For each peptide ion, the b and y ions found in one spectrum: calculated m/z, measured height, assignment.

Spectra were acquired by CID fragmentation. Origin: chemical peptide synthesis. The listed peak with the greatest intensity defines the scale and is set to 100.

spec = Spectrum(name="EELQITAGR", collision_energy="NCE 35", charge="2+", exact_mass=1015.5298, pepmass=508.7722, mass=[175.119, 202.616, 232.140, 259.092, 303.178, 323.188, 372.177, 379.730, 404.225, 444.251, 500.235, 517.309, 613.319, 645.368, 714.367, 758.452, 785.404, 887.495], int=[2, 9, 21, 6, 30, 7, 3, 15, 100, 6, 43, 53, 8, 15, 2, 12, 5, 3], label=["y1", "y4++", "y2", "b2", "y3", "y6++", "b3", "y7++", "y4", "y8++", "b4", "y5", "b5", "y6", "b6", "y7", "b7", "y8"])

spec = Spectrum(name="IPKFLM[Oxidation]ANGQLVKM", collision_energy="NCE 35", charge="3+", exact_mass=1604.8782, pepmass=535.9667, mass=[211.144, 245.657, 278.153, 300.199, 309.686, 339.239, 373.717, 377.222, 395.218, 409.236, 430.737, 466.257, 486.307, 490.306, 494.768, 504.254, 558.797, 560.796, 599.392, 615.339, 618.364, 634.331, 664.873, 675.386, 698.378, 728.921, 746.904, 789.429, 817.464, 860.466], int=[2, 1, 14, 2, 1, 2, 4, 8, 4, 5, 3, 5, 9, 9, 6, 11, 7, 1, 7, 7, 5, 3, 14, 10, 15, 24, 100, 4, 2, 5], label=["b2", "y4++", "y2", "b5++", "y5++", "b3", "b6++", "y3", "y7++", "b7++", "y8++", "b8++", "b4", "y4", "b9++", "y9++", "b10++", "y10++", "b5", "b11++", "y5", "y11++", "b12++", "y6", "y12++", "b13++", "y13++", "y7", "b7", "y8"])

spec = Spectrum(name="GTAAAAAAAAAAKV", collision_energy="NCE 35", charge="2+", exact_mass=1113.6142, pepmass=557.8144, mass=[246.181, 301.151, 317.218, 372.188, 388.255, 443.225, 459.293, 499.275, 514.262, 529.304, 530.330, 585.299, 601.367, 656.336, 672.404, 727.373, 743.441, 798.410, 814.478, 869.448, 997.543], int=[6, 1, 2, 4, 3, 4, 5, 100, 9, 3, 4, 7, 3, 6, 2, 8, 3, 6, 1, 27, 7], label=["y2", "b4", "y3", "b5", "y4", "b6", "y5", "b13++", "b7", "y13++", "y6", "b8", "y7", "b9", "y8", "b10", "y9", "b11", "y10", "b12", "b13"])

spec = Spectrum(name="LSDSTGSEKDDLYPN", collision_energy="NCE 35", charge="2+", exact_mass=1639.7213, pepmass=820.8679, mass=[230.114, 393.177, 706.315, 736.315, 754.841, 764.326, 777.326, 864.410, 993.452, 1020.448, 1080.484, 1135.475, 1137.506, 1238.554, 1248.559, 1411.622], int=[3, 8, 9, 1, 5, 1, 3, 2, 1, 1, 2, 3, 4, 1, 18, 100], label=["y2", "y3", "b13++", "y6", "b14++", "y14++", "b8", "y7", "y8", "b10", "y9", "b11", "y10", "y11", "b12", "b13"])

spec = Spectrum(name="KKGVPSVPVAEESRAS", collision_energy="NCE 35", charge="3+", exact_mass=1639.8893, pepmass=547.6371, mass=[333.188, 339.656, 348.724, 375.175, 397.250, 413.287, 420.220, 424.709, 446.784, 473.235, 482.303, 510.340, 522.770, 566.286, 597.372, 611.346, 614.812, 654.862, 664.346, 678.305, 692.857, 696.440, 732.912, 749.342, 756.904, 768.431, 848.411, 892.561, 945.464, 963.599], int=[3, 3, 16, 6, 13, 8, 19, 4, 35, 100, 49, 27, 11, 2, 3, 22, 7, 9, 4, 24, 5, 65, 12, 28, 12, 20, 6, 6, 10, 4], label=["y3", "y6++", "b7++", "y7++", "b8++", "b4", "y4", "y8++", "b9++", "y9++", "b10++", "b5", "y10++", "y11++", "b6", "b12++", "y12++", "b13++", "y13++", "y6", "y14++", "b7", "b14++", "y7", "y15++", "b15++", "y8", "b9", "y9", "b10"])

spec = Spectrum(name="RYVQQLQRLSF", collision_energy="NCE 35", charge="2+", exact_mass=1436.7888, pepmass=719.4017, mass=[253.118, 320.172, 394.724, 419.240, 522.303, 536.804, 547.299, 593.346, 636.862, 650.362, 675.357, 763.446, 788.441, 891.505, 916.500, 1019.563, 1118.632, 1281.695], int=[12, 4, 4, 17, 25, 100, 29, 25, 38, 8, 42, 12, 46, 8, 42, 12, 21, 29], label=["y2", "b2", "b6++", "b3", "y4", "b8++", "b4", "b9++", "b10++", "y5", "b5", "y6", "b6", "y7", "b7", "y8", "y9", "y10"])

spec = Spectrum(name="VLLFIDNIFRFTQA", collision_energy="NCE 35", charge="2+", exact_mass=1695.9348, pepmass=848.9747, mass=[319.161, 326.244, 441.745, 466.230, 473.312, 498.767, 556.280, 586.396, 616.364, 622.331, 686.356, 689.898, 701.423, 740.422, 742.898, 769.399, 799.440, 804.451, 815.466, 882.483, 928.550, 996.526, 1075.619, 1111.553, 1224.637, 1231.720, 1371.706, 1378.788, 1479.836], int=[3, 2, 2, 8, 5, 2, 2, 6, 14, 26, 3, 16, 11, 30, 14, 25, 6, 100, 4, 3, 11, 3, 12, 9, 3, 34, 3, 12, 24], label=["y3", "b3", "y7++", "y4", "b4", "y8++", "y9++", "b5", "b10++", "y5", "y11++", "b11++", "b6", "b12++", "y12++", "y6", "y13++", "b13++", "b7", "y7", "b8", "y8", "b9", "y9", "y10", "b10", "y11", "b11", "b12"])

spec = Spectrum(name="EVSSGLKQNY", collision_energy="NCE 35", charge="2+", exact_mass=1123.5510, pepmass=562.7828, mass=[182.081, 229.118, 296.124, 316.150, 361.695, 403.182, 405.211, 415.224, 424.183, 448.727, 460.204, 472.246, 498.261, 552.278, 573.288, 665.362, 701.383, 722.383, 809.415, 829.441, 896.447, 943.484, 995.516], int=[27, 23, 30, 7, 1, 3, 8, 2, 50, 36, 6, 68, 9, 100, 23, 20, 11, 42, 39, 32, 100, 30, 1], label=["y1", "b2", "y2", "b3", "y6++", "b4", "y7++", "b8++", "y3", "y8++", "b5", "b9++", "y9++", "y4", "b6", "y5", "b7", "y6", "y7", "b8", "y8", "b9", "y9"])

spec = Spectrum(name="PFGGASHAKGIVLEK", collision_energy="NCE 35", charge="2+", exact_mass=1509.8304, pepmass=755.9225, mass=[245.128, 276.155, 302.150, 327.653, 359.171, 389.239, 430.208, 455.730, 488.308, 497.806, 512.272, 517.241, 541.322, 561.806, 576.840, 601.392, 605.351, 618.348, 633.862, 654.299, 658.413, 682.870, 707.396, 725.337, 786.508, 853.432, 857.545, 910.453, 994.604, 1023.537, 1081.636, 1122.605, 1152.674, 1209.695, 1235.690, 1266.716, 1364.732], int=[5, 10, 4, 1, 4, 20, 8, 2, 25, 6, 10, 6, 5, 19, 7, 6, 11, 29, 100, 27, 46, 59, 46, 45, 27, 31, 35, 6, 33, 41, 33, 54, 7, 4, 45, 17, 17], label=["b2", "y2", "b3", "b7++", "b4", "y3", "b5", "b10++", "y4", "y9++", "b11++", "b6", "y10++", "b12++", "y11++", "y5", "y12++", "b13++", "y13++", "b7", "y6", "b14++", "y14++", "b8", "y7", "b9", "y8", "b10", "y9", "b11", "y10", "b12", "y11", "y12", "b13", "y13", "b14"])